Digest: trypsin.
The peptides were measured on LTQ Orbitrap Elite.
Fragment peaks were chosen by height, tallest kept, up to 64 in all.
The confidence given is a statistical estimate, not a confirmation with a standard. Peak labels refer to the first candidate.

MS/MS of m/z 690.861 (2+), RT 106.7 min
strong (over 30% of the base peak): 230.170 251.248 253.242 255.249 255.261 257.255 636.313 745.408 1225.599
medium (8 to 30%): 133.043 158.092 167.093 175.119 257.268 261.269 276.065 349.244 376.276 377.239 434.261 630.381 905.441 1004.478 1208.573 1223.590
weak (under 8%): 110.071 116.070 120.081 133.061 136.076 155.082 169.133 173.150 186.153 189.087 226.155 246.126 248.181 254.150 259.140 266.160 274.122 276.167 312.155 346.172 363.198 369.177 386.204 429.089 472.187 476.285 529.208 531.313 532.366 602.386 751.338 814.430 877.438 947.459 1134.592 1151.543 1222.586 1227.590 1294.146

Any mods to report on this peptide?
Yes. Modification entry: a TMT 6/10/11-plex tag on the N-terminus and carbamidomethylation on C6.

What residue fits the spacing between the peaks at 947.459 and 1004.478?
The gap equals 57.019 and corresponds to glycine (G), which has a residue mass of 57.021.

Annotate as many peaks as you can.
[(120.08, "immonium F"), (133.04, "immonium C(cam)"), (158.09, "y1-NH3"), (175.12, "y1"), (230.17, "whole tag"), (254.15, "int. GPV"), (259.14, "y2-NH3"), (276.17, "y2"), (312.16, "int. PVD"), (346.17, "y3-NH3"), (349.24, "a1"), (363.20, "y3"), (369.18, "int. GPVD"), (377.24, "b1"), (434.26, "b2"), (472.19, "int. PVDC[Carbamidomethyl]"), (476.29, "y4"), (531.31, "b3"), (602.39, "a4"), (630.38, "b4"), (636.31, "y5"), (745.41, "b5"), (751.34, "y6"), (877.44, "a6"), (905.44, "b6"), (947.46, "y8"), (1004.48, "y9")]

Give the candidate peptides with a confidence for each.
[TMT6plex]-FGPVDC[Carbamidomethyl]LSTR - 0.99

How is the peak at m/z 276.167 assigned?
The peak at m/z 276.167 is y2: the last 2 residues (TR), charge 1+.

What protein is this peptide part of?
Pyruvate carboxylase (A0A3Q2FYH2), residues 1028 to 1037.

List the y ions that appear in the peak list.
y1, y2, y3, y4, y5, y6, y8 and y9.